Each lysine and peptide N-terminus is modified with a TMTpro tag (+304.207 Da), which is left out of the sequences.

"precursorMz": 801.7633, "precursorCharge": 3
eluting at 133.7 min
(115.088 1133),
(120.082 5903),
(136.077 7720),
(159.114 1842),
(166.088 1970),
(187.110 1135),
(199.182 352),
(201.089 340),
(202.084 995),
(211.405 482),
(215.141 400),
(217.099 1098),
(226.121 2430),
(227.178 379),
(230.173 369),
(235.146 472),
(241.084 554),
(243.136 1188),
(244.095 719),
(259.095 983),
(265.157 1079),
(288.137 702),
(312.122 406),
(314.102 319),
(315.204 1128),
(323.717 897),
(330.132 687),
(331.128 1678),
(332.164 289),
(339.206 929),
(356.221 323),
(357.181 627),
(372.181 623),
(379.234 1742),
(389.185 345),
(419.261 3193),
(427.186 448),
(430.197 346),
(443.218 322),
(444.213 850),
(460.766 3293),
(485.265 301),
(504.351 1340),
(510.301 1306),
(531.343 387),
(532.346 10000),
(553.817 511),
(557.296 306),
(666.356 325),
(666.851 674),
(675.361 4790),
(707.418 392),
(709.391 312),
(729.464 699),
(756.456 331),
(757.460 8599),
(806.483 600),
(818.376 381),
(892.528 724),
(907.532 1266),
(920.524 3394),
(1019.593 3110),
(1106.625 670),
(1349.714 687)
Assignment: NLPQYVSNELLEEAFSVF
Confidence in the match: 99%
Alternative assignments: none in contention
PTMs: only the fixed ones; Molecular formula: C105[13C]7H168N22[15N]2O34; Precursor mass error: +14.6 ppm; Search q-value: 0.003; From protein: Non-POU domain-containing octamer-binding protein (Nono, Q99K48); Location: 156-173; Species: Mus musculus; Measured neutral mass: 2402.268 Da; Termini: one end was not made by the enzyme; Order not fixed by the main ion series: P3-Q4, N8-E9, L10-S16
Annotated peaks: {"166.088": "y1", "265.157": "y2", "419.261": "b1", "532.346": "b2", "757.460": "b4", "920.524": "b5", "1019.593": "b6", "1106.625": "b7", "1349.714": "b9", "504.351": "a2", "729.464": "a4", "892.528": "a5", "159.114": "internal VS-CO", "187.110": "internal VS", "199.182": "internal LL-CO", "201.089": "internal EA", "202.084": "internal SN", "215.141": "internal EL-CO", "226.121": "internal PQ", "227.178": "internal LL", "241.084": "internal EE-H2O", "243.136": "internal EL", "244.095": "internal NE", "259.095": "internal EE", "312.122": "internal EEA-H2O", "330.132": "internal EEA", "331.128": "internal SNE", "339.206": "internal LPQ", "356.221": "internal ELL", "357.181": "internal NEL", "372.181": "internal LEE", "389.185": "internal PQY", "430.197": "internal VSNE", "443.218": "internal LEEA", "444.213": "internal SNEL", "485.265": "internal ELLE", "120.082": "imm. F", "136.077": "imm. Y"}

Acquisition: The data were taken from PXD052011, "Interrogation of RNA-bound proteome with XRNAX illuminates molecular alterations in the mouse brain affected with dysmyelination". Biological source: Mus musculus. Experimental condition: material: whole brain. Enzyme used for proteolysis: trypsin. Acquired on Q Exactive HF-X with HCD.